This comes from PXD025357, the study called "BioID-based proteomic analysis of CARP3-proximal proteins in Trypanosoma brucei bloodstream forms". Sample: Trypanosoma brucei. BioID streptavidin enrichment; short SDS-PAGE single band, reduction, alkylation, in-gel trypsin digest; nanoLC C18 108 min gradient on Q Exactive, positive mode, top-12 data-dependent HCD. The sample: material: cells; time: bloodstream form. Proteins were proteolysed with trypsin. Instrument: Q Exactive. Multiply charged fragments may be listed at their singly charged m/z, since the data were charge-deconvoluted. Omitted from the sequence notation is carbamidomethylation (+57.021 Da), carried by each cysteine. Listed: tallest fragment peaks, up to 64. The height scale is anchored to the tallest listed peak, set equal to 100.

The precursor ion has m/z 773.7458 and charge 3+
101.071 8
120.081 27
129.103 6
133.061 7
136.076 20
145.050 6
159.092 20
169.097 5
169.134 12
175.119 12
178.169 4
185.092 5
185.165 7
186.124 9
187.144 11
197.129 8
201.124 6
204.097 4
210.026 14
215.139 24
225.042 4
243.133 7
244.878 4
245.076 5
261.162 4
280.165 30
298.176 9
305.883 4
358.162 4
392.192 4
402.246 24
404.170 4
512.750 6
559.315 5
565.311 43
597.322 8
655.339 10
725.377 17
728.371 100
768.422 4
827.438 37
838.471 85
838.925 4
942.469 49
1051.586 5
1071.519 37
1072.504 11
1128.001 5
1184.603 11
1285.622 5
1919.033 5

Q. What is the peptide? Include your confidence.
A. APSIEVQLPVTLEDVYYGAVR
Reliability: 99%

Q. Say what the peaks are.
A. 101.07 (Q immonium), 136.08 (Y immonium), 169.10 (b2), 169.13 (int(PV-CO)), 175.12 (y1), 185.09 (int(PS)), 187.14 (int(TL-CO)), 197.13 (int(PV)), 201.12 (int(SI)), 215.14 (int(TL)), 243.13 (int(IE)), 245.08 (int(ED)), 280.17 (int(PSI-H2O)), 298.18 (int(PSI)), 358.16 (int(LED)), 402.25 (y4), 565.31 (y5), 597.32 (b6), 725.38 (b7), 728.37 (y6), 827.44 (y7), 838.47 (b8), 942.47 (y8), 1071.52 (y9), 1184.60 (y10), 1285.62 (y11)